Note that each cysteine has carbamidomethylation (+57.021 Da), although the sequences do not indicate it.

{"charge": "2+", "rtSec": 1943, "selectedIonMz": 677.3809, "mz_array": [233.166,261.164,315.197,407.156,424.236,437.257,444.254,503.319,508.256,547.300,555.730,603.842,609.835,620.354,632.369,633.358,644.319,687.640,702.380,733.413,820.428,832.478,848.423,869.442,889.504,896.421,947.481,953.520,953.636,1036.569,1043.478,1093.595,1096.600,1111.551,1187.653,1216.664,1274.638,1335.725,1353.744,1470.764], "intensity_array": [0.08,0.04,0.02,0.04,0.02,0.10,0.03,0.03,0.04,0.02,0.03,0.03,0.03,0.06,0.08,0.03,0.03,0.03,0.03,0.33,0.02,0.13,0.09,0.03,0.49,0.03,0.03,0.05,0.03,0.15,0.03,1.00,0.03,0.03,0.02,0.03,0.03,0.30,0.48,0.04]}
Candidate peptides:
* FIGFGVTESGIVK	confident
PTMs: none | Precursor mass error: +9.8 ppm | Explained intensity: 69% | Cleavages seen: 8 of 12 | Observed mass: 1352.747 Da
Assignments:
  233.166 a2
  261.164 b2
  503.319 y5
  547.300 y11^2+
  603.842 y12^2+
  632.369 y6
  733.413 y7
  832.478 y8
  889.504 y9
  1036.569 y10
  1093.595 y11
  1353.744 prec

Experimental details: Biological source: Phytophthora nicotianae. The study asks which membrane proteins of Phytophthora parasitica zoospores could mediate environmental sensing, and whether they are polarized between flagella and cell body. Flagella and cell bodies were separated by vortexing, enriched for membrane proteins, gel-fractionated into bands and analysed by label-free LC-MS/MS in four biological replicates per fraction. Sample details: material: zoospore flagella membrane fraction; time: zoospore stage; medium: V8 liquid medium, then 2% water agar for 7 days, zoospores released in water; extract: membrane-enriched (Mem-PER), SDS-PAGE gel band in-gel tryptic digest. The proteins were cleaved with trypsin. Instrument of acquisition: timsTOF Pro.